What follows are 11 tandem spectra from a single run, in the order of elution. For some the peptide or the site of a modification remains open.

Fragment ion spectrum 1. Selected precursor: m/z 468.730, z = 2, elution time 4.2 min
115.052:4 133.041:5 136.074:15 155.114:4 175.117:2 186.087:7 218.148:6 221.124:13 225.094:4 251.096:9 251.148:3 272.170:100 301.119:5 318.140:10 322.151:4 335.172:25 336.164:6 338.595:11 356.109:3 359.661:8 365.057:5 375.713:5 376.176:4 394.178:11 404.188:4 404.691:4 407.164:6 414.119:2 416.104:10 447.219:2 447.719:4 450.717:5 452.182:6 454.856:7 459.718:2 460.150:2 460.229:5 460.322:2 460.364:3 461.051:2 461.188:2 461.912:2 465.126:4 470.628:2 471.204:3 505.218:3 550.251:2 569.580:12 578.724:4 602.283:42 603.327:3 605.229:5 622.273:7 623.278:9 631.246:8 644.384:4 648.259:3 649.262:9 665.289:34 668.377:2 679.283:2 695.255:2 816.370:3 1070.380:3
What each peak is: 136.074 (immonium Y); 175.117 (y1); 272.170 (y2); 318.140 (b2-NH3); 335.172 (b2); 404.188 (b3-H2O); 459.718 (parent-H2O++); 550.251 (b4); 602.283 (y5); 648.259 (b5-NH3); 665.289 (b5)
Putative peptide: [Carbamyl]-YKSQDPR
ID confidence: low, 55%
Lower-ranked matches: YK[Carbamyl]SQDPR, very low, 15%

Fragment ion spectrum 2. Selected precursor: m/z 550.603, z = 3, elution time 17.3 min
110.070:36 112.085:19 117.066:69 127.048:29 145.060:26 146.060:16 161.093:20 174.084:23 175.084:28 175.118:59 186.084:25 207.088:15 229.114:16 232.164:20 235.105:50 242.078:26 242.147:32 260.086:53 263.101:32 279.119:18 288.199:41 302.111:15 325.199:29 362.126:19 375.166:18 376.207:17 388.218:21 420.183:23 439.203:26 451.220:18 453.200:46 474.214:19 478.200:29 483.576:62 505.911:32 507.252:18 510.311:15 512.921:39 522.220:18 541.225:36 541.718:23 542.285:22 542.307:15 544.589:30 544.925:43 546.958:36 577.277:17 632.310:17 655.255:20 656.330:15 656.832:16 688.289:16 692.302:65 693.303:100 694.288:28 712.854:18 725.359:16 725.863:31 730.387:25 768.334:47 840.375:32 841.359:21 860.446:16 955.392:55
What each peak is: 110.070 (immonium H); 112.085 (immonium R-NH3); 174.084 (a2); 175.118 (y1); 453.200 (b8++); 483.576 (y13+++); 544.589 (parent-H2O+++); 544.925 (parent-NH3+++); 632.310 (y6); 655.255 (b6); 656.330 (y12++); 656.832 (y12++ isotope); 768.334 (b7)
Putative peptide: NSHMNALHLGSQANR
ID confidence: medium, 65%

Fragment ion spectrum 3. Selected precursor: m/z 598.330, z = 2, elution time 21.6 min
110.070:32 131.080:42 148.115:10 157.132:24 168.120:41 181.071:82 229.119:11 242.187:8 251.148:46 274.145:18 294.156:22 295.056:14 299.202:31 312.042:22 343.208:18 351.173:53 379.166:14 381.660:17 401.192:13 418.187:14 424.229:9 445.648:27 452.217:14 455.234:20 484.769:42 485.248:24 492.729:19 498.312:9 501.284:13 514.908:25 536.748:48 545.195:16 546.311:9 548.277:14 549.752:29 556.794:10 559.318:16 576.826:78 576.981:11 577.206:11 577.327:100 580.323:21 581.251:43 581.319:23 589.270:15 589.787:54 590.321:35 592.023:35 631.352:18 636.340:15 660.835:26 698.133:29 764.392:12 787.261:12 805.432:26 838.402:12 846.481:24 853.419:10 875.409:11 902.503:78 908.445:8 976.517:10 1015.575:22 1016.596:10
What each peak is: 110.070 (immonium H); 181.071 (b1); 274.145 (b5-H2O++); 294.156 (b2); 351.173 (b3); 424.229 (a4); 452.217 (b4); 631.352 (y6); 636.340 (b6); 902.503 (y9); 908.445 (b9); 1015.575 (y10)
Putative peptide: [Carbamyl]-HLGTLAGSQIR
ID confidence: medium, 80%

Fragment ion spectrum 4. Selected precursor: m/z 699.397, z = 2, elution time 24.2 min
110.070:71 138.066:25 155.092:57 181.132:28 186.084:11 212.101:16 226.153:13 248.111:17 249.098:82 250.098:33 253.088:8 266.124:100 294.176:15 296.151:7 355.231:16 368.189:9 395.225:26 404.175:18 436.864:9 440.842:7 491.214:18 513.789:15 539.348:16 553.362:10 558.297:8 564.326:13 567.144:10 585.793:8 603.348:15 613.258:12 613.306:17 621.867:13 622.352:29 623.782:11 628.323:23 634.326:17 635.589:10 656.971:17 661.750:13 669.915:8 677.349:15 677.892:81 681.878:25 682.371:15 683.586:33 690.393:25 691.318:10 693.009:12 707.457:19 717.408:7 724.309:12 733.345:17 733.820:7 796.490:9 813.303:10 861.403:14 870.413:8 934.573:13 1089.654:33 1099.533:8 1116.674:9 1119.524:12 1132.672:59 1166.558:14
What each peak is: 110.070 (immonium H); 248.111 (b2-H2O); 249.098 (b2-NH3); 266.124 (b2); 294.176 (y2); 395.225 (y3); 621.867 (y11-H2O++); 622.352 (y11-NH3++); 690.393 (parent-H2O++); 934.573 (y8); 1132.672 (y10)
Putative peptide: HQPTAIIAK[Carbamyl]TFK
ID confidence: low, 40%

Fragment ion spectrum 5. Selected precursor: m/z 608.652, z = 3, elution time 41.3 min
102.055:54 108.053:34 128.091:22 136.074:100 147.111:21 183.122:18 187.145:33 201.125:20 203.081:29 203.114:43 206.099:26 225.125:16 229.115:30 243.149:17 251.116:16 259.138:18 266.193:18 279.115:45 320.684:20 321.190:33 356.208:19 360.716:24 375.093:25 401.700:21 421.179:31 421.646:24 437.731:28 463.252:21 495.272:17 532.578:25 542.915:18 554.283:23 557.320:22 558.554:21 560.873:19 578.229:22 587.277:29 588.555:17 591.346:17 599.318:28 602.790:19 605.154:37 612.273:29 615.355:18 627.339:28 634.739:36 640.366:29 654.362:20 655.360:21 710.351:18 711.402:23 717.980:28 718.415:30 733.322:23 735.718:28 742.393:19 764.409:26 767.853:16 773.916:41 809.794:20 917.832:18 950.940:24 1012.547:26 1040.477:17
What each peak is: 102.055 (immonium E); 136.074 (immonium Y); 147.111 (y1); 251.116 (a2); 279.115 (b2); 320.684 (y6++); 356.208 (y7++); 437.731 (y8++); 627.339 (b6-H2O); 640.366 (y6); 711.402 (y7); 764.409 (y15-H2O++)
Putative peptide: FMPVLGFGTYAPAEVPK
ID confidence: very low, 30%

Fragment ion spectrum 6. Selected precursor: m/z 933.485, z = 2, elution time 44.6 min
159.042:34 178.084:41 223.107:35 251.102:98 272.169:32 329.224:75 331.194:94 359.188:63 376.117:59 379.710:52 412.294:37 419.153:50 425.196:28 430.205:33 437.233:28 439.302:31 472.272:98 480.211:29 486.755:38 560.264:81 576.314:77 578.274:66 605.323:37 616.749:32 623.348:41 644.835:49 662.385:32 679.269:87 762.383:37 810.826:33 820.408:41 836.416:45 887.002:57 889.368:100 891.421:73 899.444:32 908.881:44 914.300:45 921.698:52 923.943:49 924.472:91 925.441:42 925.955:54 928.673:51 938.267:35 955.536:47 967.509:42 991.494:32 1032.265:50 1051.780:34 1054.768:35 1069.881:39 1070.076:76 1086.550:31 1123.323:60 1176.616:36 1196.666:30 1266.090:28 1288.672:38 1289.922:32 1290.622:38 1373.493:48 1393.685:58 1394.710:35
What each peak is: 223.107 (a2); 251.102 (b2); 430.205 (int PQGF); 560.264 (b5-H2O); 576.314 (y5); 578.274 (b5); 644.835 (y10++); 762.383 (y6); 836.416 (b7-H2O); 899.444 (y7); 924.472 (parent-H2O++); 967.509 (b8); 1086.550 (b9-H2O); 1288.672 (y10); 1290.622 (b10)
Putative peptide: SYLDVYLIHWPQGFK
ID confidence: low, 55%

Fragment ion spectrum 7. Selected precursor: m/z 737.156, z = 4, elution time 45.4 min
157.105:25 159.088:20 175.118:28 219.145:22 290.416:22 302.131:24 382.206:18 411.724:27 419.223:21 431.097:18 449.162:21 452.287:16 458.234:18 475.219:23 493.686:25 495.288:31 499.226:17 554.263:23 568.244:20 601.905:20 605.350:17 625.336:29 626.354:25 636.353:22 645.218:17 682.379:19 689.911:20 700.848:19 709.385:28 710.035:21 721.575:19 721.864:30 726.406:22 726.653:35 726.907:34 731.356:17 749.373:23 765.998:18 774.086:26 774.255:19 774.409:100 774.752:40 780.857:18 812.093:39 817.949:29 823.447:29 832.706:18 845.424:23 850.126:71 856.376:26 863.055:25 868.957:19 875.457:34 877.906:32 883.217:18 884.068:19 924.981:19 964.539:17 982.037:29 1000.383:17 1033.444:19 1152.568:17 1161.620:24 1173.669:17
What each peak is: 157.105 (y1-H2O); 175.118 (y1); 382.206 (b4-NH3); 419.223 (b8++); 495.288 (b5-NH3); 625.336 (y5); 626.354 (b6); 774.086 (y21+++); 774.409 (b22+++); 812.093 (y22+++); 817.949 (y15++); 875.457 (y16++); 924.981 (y17++); 1173.669 (y11)
Putative peptide: [Carbamyl]-GGLKLNPNFLVDFGKEPLGPALAHELR
ID confidence: very low, 20%
Lower-ranked matches: GGLK[Carbamyl]LNPNFLVDFGKEPLGPALAHELR, very low, 15%

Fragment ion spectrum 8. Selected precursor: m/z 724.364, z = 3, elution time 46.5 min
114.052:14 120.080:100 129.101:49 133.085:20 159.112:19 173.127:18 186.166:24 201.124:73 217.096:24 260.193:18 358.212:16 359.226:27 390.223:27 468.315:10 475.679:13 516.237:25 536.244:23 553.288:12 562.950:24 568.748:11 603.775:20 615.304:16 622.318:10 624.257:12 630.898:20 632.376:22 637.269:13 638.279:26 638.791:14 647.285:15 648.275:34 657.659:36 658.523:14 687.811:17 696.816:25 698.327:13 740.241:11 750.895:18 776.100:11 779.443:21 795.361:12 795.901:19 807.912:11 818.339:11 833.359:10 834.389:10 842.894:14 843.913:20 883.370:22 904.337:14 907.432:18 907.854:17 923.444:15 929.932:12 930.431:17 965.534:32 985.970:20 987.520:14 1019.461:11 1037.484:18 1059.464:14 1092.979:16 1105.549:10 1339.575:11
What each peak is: 120.080 (immonium F); 129.101 (y1-H2O); 173.127 (a2); 201.124 (b2); 260.193 (y2); 358.212 (int PFL); 390.223 (y7++); 603.775 (b11++); 632.376 (y6); 638.279 (b12-H2O++); 647.285 (b12++); 657.659 (y18+++); 687.811 (b13-H2O++); 696.816 (b13++); 779.443 (y7); 795.361 (b8); 834.389 (b16++); 965.534 (y9); 985.970 (y18++); 1059.464 (b10)
Putative peptide: TVIGDHGDELFSVFGAPFLK with a sodium ion in place of a proton (+21.982 Da); the site is not settled
ID confidence: low, 40%

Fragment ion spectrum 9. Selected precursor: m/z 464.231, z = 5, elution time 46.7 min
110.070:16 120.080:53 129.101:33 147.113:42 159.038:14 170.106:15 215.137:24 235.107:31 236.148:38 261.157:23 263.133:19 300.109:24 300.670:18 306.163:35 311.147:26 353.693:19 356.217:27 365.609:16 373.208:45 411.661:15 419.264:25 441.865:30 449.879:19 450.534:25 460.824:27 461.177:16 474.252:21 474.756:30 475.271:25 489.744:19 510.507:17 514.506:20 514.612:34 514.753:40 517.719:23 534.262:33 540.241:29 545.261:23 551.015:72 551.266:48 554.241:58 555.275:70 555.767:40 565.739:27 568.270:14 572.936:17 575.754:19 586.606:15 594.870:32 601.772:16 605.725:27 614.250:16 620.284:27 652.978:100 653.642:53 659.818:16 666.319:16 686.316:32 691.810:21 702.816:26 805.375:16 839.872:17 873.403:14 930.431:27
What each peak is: 110.070 (immonium H); 120.080 (immonium F); 129.101 (y1-H2O); 147.113 (y1); 306.163 (y5++); 353.693 (y6-H2O++); 373.208 (y3); 460.824 (parent-NH3^5); 474.252 (y4); 586.606 (y15+++); 620.284 (y16+++)
Putative peptide: VYVPTGFSAFPFELLHTPEK + a calcium ion in place of two protons (+37.947 Da) (site open)
ID confidence: very low, 30%

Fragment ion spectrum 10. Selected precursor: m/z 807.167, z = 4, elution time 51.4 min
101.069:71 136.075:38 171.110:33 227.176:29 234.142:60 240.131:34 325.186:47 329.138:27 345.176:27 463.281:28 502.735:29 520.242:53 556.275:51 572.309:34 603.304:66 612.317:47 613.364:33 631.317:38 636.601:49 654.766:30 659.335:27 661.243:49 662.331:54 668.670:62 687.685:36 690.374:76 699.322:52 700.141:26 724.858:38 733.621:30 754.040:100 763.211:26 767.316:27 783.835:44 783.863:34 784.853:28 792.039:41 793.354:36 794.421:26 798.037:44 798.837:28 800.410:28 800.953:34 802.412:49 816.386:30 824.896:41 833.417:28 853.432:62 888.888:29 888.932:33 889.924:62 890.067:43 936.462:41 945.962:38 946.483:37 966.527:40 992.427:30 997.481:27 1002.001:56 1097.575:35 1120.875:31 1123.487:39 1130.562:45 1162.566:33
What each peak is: 101.069 (immonium Q); 136.075 (immonium Y); 234.142 (y2); 345.176 (y3-NH3); 603.304 (y10-H2O++); 612.317 (y10++); 659.335 (b11++); 690.374 (y6); 724.858 (b12++); 754.040 (b19+++); 816.386 (b14-NH3++); 824.896 (b14++); 853.432 (y7); 888.932 (b15++); 936.462 (b16-H2O++); 946.483 (y16-NH3++); 966.527 (y8); 1002.001 (b17++); 1097.575 (y18++); 1130.562 (b19++)
Putative peptide: ESWHGKPLPK[Carbamyl]NMAEQIIQEIYSQIQSK
ID confidence: very low, 25%
Lower-ranked matches: ESWHGK[Carbamyl]PLPKNMAEQIIQEIYSQIQSK, very low, 5%

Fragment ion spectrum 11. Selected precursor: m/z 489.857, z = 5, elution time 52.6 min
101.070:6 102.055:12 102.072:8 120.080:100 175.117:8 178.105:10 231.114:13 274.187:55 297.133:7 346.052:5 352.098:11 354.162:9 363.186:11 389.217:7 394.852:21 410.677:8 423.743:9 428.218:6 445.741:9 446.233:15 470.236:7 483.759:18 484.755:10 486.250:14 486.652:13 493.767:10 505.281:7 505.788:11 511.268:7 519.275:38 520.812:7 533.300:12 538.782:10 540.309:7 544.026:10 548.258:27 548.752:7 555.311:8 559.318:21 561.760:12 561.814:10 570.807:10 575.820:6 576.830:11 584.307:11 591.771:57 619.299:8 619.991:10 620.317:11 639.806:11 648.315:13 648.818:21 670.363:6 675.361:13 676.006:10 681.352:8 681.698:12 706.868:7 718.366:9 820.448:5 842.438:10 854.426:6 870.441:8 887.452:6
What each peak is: 101.070 (immonium Q); 120.080 (immonium F); 175.117 (y1); 274.187 (y2); 363.186 (b7++); 389.217 (y3); 428.218 (y4-H2O); 446.233 (y4); 483.759 (b9++); 486.250 (parent-H2O^5); 519.275 (b10++); 548.258 (y10++); 559.318 (y5); 575.820 (b11++); 591.771 (y11++); 619.991 (y17+++); 639.806 (y12-NH3++); 648.315 (y12++); 648.818 (y12++ isotope); 670.363 (y6-NH3); 681.352 (y19+++); 820.448 (b8-H2O)
Putative peptide: FGAQLAHIQALISGIEAQLGDVR + a potassium ion in place of a proton (+37.956 Da) (site open)
ID confidence: fairly high, 90%
Taxon: Homo sapiens

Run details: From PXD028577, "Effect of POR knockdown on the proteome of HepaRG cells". Biological source: Homo sapiens. Proteomic effects of CRISPR/Cas9-mediated POR knockdown in the human hepatic cell line HepaRG were studied. Two independent POR knockdown lines were compared with a vector control line using label-free LC-MS/MS, with three biological replicates each. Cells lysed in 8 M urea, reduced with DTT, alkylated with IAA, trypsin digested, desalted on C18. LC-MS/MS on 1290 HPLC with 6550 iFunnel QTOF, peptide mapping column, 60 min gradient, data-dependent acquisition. Recorded for this sample: strain: HepaRG; material: differentiated HepaRG cells. Cleaved with trypsin. The instrument in this experiment was 6550 iFunnel Q-TOF LC/MS.